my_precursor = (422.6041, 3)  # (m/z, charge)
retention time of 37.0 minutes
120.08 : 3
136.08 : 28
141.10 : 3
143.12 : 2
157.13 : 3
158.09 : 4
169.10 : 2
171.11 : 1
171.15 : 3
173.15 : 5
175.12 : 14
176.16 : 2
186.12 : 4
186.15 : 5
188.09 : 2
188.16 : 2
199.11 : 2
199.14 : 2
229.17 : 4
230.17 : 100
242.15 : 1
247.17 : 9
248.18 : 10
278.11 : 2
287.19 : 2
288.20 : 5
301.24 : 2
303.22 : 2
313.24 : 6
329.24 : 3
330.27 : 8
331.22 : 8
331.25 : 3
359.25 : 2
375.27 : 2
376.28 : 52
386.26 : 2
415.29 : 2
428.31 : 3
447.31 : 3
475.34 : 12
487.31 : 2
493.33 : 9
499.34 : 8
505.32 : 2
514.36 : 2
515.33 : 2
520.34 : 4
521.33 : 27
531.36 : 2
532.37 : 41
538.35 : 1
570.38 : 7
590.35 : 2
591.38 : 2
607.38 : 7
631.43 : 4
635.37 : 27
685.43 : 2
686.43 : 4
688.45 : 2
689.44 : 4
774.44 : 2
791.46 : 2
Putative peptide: K(tmt)YNVGVK(tmt)
Confidence in the match: 0.70
Alternatives: (tmt)-KYNVGVK(tmt) 0.10
The peaks do not settle the modification site.
Assigned peaks (top candidate): immonium Y at 136.08, whole tag at 230.17, internal-YN at 278.11, a1 at 330.27, y1-NH3 at 359.25, y1 at 376.28, y2 at 475.34, a2 at 493.33, y3-H2O at 514.36, b2 at 521.33, y3 at 532.37, a3 at 607.38, y4 at 631.43, b3 at 635.37, b5-NH3 at 774.44, b5 at 791.46

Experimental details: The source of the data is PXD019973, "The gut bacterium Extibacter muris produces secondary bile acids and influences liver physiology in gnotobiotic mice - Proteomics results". The sample was taken from Mus musculus. Sample conditions: material: liver. Peptides were produced with trypsin as the protease. Analysis was carried out on Q Exactive HF.